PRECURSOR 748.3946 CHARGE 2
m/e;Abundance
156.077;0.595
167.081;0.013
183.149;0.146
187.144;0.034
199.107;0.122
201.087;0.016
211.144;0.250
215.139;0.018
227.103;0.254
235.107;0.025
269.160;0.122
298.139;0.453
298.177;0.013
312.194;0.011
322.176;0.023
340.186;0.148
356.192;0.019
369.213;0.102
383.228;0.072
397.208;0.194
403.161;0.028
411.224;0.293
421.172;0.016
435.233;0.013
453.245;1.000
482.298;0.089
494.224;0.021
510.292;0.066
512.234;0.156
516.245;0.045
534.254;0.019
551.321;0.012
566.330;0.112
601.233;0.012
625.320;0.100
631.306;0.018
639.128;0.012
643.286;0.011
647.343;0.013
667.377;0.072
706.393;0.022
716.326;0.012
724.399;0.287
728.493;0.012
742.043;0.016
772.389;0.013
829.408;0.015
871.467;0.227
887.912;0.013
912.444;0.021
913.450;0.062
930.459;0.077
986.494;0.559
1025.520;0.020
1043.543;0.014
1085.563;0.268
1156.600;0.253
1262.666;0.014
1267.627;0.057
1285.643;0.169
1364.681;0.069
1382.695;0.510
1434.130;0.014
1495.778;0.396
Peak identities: y1 +H (156.077); y2 +L (269.160); y3 +S (356.192); y4 +P (453.245); y5 +L (566.330); y6 +T (667.377); y7 +G (724.399); y8 +F (871.467); y9 +D (986.494); y10 +V (1085.563); y11 +A (1156.600); y12 +E (1285.643); y13 +P (1382.695); b2 +LP (211.144); b3 +E (340.186); b4 +A (411.224); b5 +V (510.292); b6 +D (625.320); b7 +F (772.389); b8 +G (829.408); b9 +T (930.459); b10 +L (1043.543); y4-H2O (435.233); y7-H2O (706.393); y12-H2O (1267.627); y13-H2O (1364.681); b3-H2O (322.176); b9-H2O (912.444); a2 (183.149); a3 (312.194); a4 (383.228); a5 (482.298); prec (1495.778); internal-TL-CO (187.144); internal-PE-CO (199.107); internal-EA (201.087); internal-TL (215.139); internal-PE (227.103); internal-PEA (298.139); internal-LPS (298.177); internal-GTLP (369.213); internal-PEAV (397.208); internal-DFGT (421.172); internal-PEAVD (512.234)
Top candidate: LPEAVDFGTLPSLH
Certainty: 99%
PTMs: none | Formula: C69H106N16O21 | Theoretical neutral mass: 1494.7718 Da | Intensity explained: 95% | Bond coverage: 13 of 13 | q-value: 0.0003 | Protein's organism: Mus musculus | Precursor neutral mass: 1494.775 Da | Specificity: one end was not made by the enzyme | Order not shown by the fragments: none

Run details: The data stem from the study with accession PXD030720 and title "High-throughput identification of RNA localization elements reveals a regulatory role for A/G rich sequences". The biological source of the sample is Mus musculus. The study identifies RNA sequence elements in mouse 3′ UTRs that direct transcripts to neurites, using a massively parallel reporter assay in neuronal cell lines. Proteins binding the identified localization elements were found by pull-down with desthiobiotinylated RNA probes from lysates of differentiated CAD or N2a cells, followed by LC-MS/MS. Sample conditions: material: RNA pull-down eluate from differentiated neuronal cell lysate; extract: desthiobiotinylated RNA affinity purification. The peptides come from proteins digested with trypsin. MS instrument: Q Exactive HF. Fragment peaks have been charge-reduced to 1+ wherever their charge could be determined.